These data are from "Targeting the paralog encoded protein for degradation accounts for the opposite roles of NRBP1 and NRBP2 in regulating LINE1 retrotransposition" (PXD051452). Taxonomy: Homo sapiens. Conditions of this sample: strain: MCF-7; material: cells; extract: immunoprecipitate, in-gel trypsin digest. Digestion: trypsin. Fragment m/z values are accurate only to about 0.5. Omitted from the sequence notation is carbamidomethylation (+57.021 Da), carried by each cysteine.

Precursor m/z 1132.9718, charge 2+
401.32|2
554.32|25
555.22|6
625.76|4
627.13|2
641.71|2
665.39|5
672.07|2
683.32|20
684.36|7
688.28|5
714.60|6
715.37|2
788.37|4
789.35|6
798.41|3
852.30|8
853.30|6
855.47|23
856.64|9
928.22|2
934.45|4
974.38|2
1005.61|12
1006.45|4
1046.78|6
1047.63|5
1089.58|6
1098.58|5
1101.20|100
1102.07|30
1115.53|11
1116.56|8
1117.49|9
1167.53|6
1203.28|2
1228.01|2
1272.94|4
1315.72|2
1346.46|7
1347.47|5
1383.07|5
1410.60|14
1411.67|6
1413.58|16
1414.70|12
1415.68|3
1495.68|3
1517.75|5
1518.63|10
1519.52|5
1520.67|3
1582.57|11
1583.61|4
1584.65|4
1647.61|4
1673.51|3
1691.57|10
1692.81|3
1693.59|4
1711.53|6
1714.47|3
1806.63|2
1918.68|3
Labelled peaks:
y(5) 554.32
y(5) isotope 555.22
y(6)-H2O 665.39
y(6) 683.32
y(6) isotope 684.36
y(7) 798.41
b(6) 852.30
b(6) isotope 853.30
y(8) 855.47
y(8) isotope 856.64
y(10) 1098.58
b(9) 1167.53
b(11) 1410.60
b(11) isotope 1411.67
y(13) 1413.58
y(13) isotope 1414.70
b(13) 1582.57
b(13) isotope 1583.61
y(15) 1691.57
b(14)-H2O 1693.59
b(14) 1711.53
y(16) 1806.63
y(17)-NH3 1918.68
Possible peptides:
- (+26.02)-M(+15.99)REDYDSVEQDGDEPGPQR, probability 0.85
Modifications: an acetaldehyde adduct on the N-terminus and oxidation on M1 | Precursor error: +0.1 ppm | Share of listed intensity explained: 41% | Cleavages seen: 8 of 18 | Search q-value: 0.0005 | From protein: RNA-binding protein 8A (RBM8A, Q9Y5S9)